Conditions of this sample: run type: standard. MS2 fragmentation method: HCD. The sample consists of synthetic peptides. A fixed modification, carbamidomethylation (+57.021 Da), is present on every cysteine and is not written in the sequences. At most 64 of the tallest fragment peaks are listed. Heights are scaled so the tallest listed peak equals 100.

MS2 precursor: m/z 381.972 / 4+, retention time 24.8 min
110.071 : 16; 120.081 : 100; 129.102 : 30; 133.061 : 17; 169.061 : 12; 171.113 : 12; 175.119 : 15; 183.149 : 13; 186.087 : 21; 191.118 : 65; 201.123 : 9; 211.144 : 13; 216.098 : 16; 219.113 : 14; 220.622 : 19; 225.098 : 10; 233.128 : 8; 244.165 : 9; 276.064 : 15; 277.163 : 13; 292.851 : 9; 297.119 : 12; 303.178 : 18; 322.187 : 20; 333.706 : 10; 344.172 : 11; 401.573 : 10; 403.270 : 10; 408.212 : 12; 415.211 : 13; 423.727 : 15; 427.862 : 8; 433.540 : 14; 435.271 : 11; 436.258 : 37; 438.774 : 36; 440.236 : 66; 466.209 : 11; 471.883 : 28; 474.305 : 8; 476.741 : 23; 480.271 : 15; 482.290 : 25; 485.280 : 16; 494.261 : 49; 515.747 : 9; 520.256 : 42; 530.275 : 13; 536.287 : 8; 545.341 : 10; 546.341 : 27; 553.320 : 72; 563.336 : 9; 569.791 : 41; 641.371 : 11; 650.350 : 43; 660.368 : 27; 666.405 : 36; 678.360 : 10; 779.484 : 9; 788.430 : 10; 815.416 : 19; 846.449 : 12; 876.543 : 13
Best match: AFSQKSPLIIHQR (prob. 0.99)
Modifications: none; Formula: C69H113N21O18; Monoisotopic mass: 1523.8572 Da; Neutral mass: 1523.859 Da
Identified fragments: immonium H = 110.071, immonium F = 120.081, y1 = 175.119, internal-PL-CO = 183.149, a2 = 191.118, internal-PL = 211.144, internal-SQ = 216.098, b2 = 219.113, y3 2+ = 220.622, y4 2+ = 277.163, y7 3+ = 292.851, y2 = 303.178, y5 2+ = 333.706, y11 3+ = 436.258, y7 2+ = 438.774, y3 = 440.236, y8 2+ = 482.290, y12 3+ = 485.280, y9 2+ = 546.341, y4 = 553.320, y5 = 666.405, y6 = 779.484, y7 = 876.543